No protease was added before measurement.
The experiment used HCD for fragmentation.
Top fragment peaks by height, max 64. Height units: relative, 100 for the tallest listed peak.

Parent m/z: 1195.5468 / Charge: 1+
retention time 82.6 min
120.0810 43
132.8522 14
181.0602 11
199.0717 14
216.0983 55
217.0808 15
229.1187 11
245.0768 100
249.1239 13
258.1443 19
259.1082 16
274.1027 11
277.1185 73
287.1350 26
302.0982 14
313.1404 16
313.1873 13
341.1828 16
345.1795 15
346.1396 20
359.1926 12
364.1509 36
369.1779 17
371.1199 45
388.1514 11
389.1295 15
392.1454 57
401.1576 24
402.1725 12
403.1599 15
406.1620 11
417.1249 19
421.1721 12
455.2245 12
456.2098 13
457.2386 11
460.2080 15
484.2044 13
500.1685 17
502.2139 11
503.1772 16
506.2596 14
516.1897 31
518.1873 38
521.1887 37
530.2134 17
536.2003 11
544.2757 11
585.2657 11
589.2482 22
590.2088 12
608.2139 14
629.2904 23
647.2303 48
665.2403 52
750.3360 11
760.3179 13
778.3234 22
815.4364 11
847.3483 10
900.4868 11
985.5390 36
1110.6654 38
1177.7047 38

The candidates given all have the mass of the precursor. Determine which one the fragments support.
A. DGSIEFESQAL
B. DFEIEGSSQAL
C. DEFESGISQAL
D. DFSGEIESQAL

The answer is C, DEFESGISQAL. Matched b and y ions: 2 for A, 2 for B, 6 for C and 2 for D.

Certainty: very high
What each peak is:
imm. F: 120.08
a2: 217.08
b2: 245.08
internal-SGI: 258.14
internal-ESG: 274.10
internal-SQA: 287.14
y3-H2O: 313.19
internal-SGIS: 345.18
a3: 364.15
internal-EFE-H2O: 388.15
b3: 392.15
internal-EFE: 406.16
internal-FESG: 421.17
b4: 521.19
b5-H2O: 590.21
b5: 608.21
b6-H2O: 647.23
b6: 665.24
b7-H2O: 760.32
b7: 778.32
b8-H2O: 847.35